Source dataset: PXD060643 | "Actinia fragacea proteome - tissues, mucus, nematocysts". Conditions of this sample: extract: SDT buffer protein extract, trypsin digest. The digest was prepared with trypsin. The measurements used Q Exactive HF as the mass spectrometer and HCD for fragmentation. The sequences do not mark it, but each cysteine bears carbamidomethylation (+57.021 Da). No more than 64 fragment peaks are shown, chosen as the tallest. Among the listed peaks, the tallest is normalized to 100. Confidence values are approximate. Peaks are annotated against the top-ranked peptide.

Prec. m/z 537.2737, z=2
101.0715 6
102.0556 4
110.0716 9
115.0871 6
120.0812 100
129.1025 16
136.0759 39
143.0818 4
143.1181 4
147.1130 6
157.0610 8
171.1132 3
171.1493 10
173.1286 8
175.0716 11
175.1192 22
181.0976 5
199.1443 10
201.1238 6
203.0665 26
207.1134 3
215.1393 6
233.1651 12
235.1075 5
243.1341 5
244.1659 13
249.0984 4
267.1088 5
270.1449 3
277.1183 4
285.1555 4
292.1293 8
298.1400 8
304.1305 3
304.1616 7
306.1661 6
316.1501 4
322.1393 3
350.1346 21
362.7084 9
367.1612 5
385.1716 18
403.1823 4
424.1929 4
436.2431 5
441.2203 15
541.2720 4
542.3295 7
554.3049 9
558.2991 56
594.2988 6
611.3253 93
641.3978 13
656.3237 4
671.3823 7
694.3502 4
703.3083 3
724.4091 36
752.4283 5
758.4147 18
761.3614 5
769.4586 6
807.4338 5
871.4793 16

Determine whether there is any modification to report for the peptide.
No modification to report.

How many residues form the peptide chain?
9 residues.

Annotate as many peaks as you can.
175.1192 -> y1 +R, 304.1616 -> y2 +E, 441.2203 -> y3 +H, 554.3049 -> y4 +L, 611.3253 -> y5 +G, 306.1661 -> y5^2+, 724.4091 -> y6 +L, 362.7084 -> y6^2+, 871.4793 -> y7 +F, 436.2431 -> y7^2+, 203.0665 -> b2 +SD, 350.1346 -> b3 +F, 424.1929 -> y3-NH3, 594.2988 -> y5-NH3, 175.0716 -> a2, 322.1393 -> a3, 143.1181 -> int(LG-CO), 171.1132 -> int(LG), 249.0984 -> int(HE-H2O), 267.1088 -> int(HE), 102.0556 -> E immonium, 110.0716 -> H immonium, 120.0812 -> F immonium

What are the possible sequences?
SDFLGLHER
Match confidence: 0.99

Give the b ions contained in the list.
b2 and b3.

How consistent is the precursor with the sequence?
Theoretical m/z 537.2724; mass error +2.5 ppm.

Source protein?
Sorting nexin-2 (LOC116297462, A0A6P8IA27, Actinia tenebrosa), residues 159 to 167.